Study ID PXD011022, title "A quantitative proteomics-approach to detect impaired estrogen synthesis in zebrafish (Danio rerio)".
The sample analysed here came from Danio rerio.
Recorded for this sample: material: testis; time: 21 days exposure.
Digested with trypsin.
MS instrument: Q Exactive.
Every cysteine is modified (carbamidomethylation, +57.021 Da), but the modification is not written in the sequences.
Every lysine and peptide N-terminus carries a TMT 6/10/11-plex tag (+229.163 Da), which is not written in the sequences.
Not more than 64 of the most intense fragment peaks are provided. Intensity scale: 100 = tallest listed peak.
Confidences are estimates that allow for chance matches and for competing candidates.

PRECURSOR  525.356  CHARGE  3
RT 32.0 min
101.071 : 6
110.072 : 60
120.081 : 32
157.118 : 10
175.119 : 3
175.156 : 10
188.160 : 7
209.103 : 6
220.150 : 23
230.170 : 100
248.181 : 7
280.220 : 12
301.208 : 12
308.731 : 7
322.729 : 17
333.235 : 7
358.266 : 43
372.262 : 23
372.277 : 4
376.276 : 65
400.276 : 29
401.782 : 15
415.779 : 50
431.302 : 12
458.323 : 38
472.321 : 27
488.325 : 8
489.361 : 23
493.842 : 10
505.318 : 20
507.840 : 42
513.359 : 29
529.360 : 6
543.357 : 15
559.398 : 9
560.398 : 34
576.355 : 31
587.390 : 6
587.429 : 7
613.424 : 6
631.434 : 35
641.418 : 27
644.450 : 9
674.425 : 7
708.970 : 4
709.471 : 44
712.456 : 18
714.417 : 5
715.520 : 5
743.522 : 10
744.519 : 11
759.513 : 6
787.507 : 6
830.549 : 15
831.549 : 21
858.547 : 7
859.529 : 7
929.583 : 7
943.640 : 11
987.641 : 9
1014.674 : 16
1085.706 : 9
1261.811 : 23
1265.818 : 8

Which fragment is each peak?
376.276 -> y1, 489.361 -> y2, 560.398 -> y3, 631.434 -> y4, 744.519 -> y5, 831.549 -> y6, 987.641 -> y8, 587.429 -> b1, 644.450 -> b2, 322.729 -> b2++, 743.522 -> b3, 372.262 -> b3++, 830.549 -> b4, 415.779 -> b4++, 943.640 -> b5, 472.321 -> b5++, 1014.674 -> b6, 507.840 -> b6++, 1085.706 -> b7, 543.357 -> b7++, 358.266 -> y1-H2O, 613.424 -> y4-H2O, 715.520 -> a3, 230.170 -> cleaved tag

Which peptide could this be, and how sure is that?
KGVSLAALK
Est. probability: 99%

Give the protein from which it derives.
Histone H1 (histh1l1, Q568D0), residues 45 to 53.

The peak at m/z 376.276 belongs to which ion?
m/z: 376.276 | Ion: y1 | Description: the last residue (K), charge 1+

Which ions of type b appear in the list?
b1, b2, b3, b4, b5, b6 and b7.

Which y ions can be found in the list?
y1, y2, y3, y4, y5, y6 and y8.